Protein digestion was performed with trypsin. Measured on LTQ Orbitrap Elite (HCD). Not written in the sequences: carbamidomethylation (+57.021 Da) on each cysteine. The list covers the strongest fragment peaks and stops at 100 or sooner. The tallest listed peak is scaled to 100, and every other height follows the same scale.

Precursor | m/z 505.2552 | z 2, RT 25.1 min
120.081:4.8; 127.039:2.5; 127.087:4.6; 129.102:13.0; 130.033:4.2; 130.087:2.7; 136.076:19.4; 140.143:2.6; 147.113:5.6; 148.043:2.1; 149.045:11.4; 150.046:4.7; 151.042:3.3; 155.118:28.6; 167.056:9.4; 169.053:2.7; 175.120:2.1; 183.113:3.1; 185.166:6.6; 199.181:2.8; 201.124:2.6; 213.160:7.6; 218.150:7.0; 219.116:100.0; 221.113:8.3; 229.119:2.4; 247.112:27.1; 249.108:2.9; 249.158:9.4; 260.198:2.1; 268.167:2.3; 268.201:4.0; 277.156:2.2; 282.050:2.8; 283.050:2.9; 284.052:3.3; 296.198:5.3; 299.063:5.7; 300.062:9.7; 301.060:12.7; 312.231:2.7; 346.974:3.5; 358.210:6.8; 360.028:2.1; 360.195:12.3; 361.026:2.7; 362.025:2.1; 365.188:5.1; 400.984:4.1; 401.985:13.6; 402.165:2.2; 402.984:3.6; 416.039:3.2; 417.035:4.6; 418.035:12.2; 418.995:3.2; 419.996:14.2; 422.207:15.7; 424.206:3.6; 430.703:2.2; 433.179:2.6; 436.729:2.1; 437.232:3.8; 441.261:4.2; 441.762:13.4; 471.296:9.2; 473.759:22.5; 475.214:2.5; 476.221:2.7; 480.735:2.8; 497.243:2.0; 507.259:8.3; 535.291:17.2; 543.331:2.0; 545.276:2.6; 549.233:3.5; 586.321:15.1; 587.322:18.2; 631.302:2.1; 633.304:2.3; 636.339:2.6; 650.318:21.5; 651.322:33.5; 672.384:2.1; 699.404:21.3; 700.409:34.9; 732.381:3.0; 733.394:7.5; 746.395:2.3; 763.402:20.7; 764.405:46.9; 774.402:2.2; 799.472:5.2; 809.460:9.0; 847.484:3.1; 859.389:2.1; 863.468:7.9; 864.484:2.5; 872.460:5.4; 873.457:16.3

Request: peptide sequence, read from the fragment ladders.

The precursor appears at m/z 505.2552 with charge 2+; its neutral mass is 1008.496 Da.

y series, read from the C-terminus, starting from water plus a proton (19.018):
y1 147.113: +128.095 = K
y2 218.150: +71.037 = A
y3 365.188: +147.038 = M(+15.99)
y4 422.207: +57.019 = G
y5 535.291: +113.084 = L/I
y6 650.318: +115.027 = D
y7 763.402: +113.084 = L/I
Taking the last y ion from MH+ leaves 246.10 = possibly M(+15.99) + V (order not shown)

b ladder (N-terminus first), start = proton (1.007):
b2 247.112: +246.105 = possibly M(+15.99) + V (order not shown)
b3 360.195: +113.083 = L/I

Result: [246.105 Da]LDLGM(+15.99)AK, incomplete where a mass is shown. L is written for L/I.

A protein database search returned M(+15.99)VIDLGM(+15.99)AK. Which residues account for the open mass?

246.105 Da is M(+15.99)V, whose residues add up to 246.104.
Total: 1008.498 Da calculated, 1008.496 Da from the precursor.

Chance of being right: 99%
Ion assignments: y1 (147.113); y2 (218.150); y3 (365.188); y4 (422.207); y5 (535.291); y6 (650.318); y7 (763.402); b2 (247.112); b3 (360.195); y1-H2O (129.102); y1-NH3 (130.087); y2-NH3 (201.124); y4-CH4SO (358.210); y5-CH4SO (471.296); y6-CH4SO (586.321); y7-CH4SO (699.404); b2-CH4SO (183.113); b3-CH4SO (296.198); a2 (219.116)